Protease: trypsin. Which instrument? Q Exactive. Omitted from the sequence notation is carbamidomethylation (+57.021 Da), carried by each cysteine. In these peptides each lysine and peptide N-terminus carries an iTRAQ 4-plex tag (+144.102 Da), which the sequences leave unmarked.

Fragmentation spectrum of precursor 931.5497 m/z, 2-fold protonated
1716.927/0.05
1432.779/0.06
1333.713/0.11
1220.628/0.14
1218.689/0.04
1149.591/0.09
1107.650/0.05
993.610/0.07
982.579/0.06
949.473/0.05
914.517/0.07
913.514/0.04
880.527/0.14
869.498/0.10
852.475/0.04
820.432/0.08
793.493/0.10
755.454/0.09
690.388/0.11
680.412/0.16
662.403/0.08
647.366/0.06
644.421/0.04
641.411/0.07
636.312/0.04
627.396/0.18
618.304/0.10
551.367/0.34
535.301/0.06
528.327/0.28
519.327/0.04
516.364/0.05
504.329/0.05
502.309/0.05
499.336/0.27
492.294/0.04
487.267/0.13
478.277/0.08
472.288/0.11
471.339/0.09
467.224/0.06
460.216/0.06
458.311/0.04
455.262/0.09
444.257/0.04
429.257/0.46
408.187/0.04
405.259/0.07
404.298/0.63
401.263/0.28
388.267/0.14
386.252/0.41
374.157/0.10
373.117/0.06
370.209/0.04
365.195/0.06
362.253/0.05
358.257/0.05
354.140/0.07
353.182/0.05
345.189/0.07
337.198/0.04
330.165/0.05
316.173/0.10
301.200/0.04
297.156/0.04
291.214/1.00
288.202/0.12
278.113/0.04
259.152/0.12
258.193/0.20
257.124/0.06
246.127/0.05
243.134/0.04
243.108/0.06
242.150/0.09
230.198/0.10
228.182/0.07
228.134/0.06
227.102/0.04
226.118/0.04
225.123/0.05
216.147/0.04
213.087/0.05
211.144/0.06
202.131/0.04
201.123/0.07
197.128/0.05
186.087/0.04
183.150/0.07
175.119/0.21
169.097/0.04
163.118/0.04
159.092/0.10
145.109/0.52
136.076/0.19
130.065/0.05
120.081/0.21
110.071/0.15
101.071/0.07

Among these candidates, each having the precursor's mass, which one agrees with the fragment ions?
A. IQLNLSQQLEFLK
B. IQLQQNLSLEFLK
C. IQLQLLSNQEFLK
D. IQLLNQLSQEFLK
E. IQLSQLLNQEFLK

Result: B, IQLQQNLSLEFLK.

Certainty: firm, 99%
Fragment annotation:
291.214  y1
404.298  y2
145.109  tag ion
386.252  b2
551.367  y3
499.336  b3
120.081  F immonium
258.193  b1
627.396  b4
680.412  y4
880.527  y6
869.498  b6
793.493  y5
230.198  a1
755.454  b5
471.339  a3
662.403  y4-H2O
101.071  Q immonium
993.610  y7
982.579  b7
1107.650  y8
330.165  int(SLE)
358.257  a2
370.209  int(QLQ)
852.475  b6-NH3
1218.689  y9-NH3